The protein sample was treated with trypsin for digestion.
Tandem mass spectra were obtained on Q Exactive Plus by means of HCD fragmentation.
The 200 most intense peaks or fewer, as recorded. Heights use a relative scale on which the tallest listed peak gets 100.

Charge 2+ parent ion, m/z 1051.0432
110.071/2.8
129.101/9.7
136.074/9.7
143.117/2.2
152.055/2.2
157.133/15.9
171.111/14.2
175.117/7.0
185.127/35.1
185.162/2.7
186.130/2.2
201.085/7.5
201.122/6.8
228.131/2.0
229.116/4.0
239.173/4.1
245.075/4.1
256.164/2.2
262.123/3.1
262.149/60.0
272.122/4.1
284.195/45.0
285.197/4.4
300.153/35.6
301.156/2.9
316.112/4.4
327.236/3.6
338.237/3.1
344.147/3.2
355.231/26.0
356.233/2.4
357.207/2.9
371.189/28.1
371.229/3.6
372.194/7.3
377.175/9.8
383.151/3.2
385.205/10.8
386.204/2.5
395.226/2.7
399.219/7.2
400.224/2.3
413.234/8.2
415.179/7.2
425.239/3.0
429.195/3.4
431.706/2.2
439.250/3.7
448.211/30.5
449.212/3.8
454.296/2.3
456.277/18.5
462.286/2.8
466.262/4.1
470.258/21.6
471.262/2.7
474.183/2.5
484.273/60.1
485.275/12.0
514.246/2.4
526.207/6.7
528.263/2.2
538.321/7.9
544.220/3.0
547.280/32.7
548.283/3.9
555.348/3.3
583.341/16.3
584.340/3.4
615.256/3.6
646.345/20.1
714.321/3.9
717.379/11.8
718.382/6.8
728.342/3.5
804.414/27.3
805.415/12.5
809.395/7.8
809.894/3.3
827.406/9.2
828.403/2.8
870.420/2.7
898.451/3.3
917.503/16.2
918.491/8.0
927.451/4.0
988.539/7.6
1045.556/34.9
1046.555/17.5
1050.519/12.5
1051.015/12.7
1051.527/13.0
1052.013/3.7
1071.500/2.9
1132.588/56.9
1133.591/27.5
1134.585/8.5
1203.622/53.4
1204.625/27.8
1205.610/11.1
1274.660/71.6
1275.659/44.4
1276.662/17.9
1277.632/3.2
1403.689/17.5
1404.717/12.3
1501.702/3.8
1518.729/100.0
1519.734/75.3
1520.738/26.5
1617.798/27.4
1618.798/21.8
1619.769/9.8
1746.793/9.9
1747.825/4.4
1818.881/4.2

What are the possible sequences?
AIVAEVN(+0.98)EAASGALSAVVADSR, 99%

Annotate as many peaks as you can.
y1 +R 175.117 | y2 +S 262.149 | y3 +D 377.175 | y4 +A 448.211 | y5 +V 547.280 | y6 +V 646.345 | y7 +A 717.379 | y8 +S 804.414 | y9 +L 917.503 | y10 +A 988.539 | y11 +G 1045.556 | y12 +S 1132.588 | y13 +A 1203.622 | y14 +A 1274.660 | y15 +E 1403.689 | y16 +N(+0.98) 1518.729 | y17 +V 1617.798 | y17^2 809.395 | b2 +AI 185.127 | b3 +V 284.195 | b4 +A 355.231 | b5 +E 484.273 | b6 +V 583.341 | b8 +N(+0.98)E 827.406 | b9 +A 898.451 | y16-NH3 1501.702 | b5-H2O 466.262 | a2 157.133 | a4 327.236 | a5 456.277 | a6 555.348 | int(VA-CO) 143.117 | int(VA) 171.111 | int(AE) 201.085 | int(LS) 201.122 | int(EV) 229.116 | int(N(+0.98)E) 245.075 | int(EAA) 272.122 | int(VAE) 300.153 | int(N(+0.98)EA) 316.112 | int(SAVV) 357.207 | int(LSAV) 371.229 | int(VVAD) 385.205 | int(VAEV) 399.219 | int(IVAE) 413.234 | int(AEVN(+0.98)) 415.179 | b2 M+1 186.130 | b3 M+1 285.197 | int(VAE) M+1 301.156 | b4 M+1 356.233 | int(VAEV) M+1 400.224 | y4 M+1 449.212 | b5 M+1 485.275 | y5 M+1 548.283 | b6 M+1 584.340 | y7 M+1 718.382 | y8 M+1 805.415 | y17^2 M+1 809.894 | b8 M+1 828.403 | y11 M+1 1046.555 | y12 M+1 1133.591 | y12 M+2 1134.585 | y13 M+1 1204.625 | y14 M+1 1275.659 | y14 M+2 1276.662 | y16 M+1 1519.734 | y16 M+2 1520.738 | y17 M+1 1618.798

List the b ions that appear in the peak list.
b2, b3, b4, b5, b6, b8 and b9.